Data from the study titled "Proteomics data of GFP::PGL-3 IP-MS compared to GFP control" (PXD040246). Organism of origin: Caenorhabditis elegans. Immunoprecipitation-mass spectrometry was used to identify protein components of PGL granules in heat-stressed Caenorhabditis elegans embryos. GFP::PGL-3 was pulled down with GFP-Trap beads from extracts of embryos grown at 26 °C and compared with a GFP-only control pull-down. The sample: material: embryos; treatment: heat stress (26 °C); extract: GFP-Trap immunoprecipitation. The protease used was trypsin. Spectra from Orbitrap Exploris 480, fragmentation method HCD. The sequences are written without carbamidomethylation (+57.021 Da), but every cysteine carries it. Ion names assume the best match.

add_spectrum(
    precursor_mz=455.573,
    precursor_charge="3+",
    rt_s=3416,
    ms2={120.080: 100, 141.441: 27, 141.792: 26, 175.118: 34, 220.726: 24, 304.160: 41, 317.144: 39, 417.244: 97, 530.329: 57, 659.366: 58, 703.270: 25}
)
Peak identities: [(175.12, "y1+"), (304.16, "y2+"), (417.24, "y3+"), (530.33, "y4+"), (659.37, "y5+"), (317.14, "b4+"), (120.08, "immonium F")]
Proposed sequence: SSAALFEEILER
Estimated confidence: 0.99
PTMs: none | Molecular formula: C60H97N15O21 | Calculated monoisotopic mass: 1363.6983 Da | Species: Caenorhabditis elegans | Neutral mass: 1363.697 Da | Order not fixed by the main ion series: S1-A4, L5-E7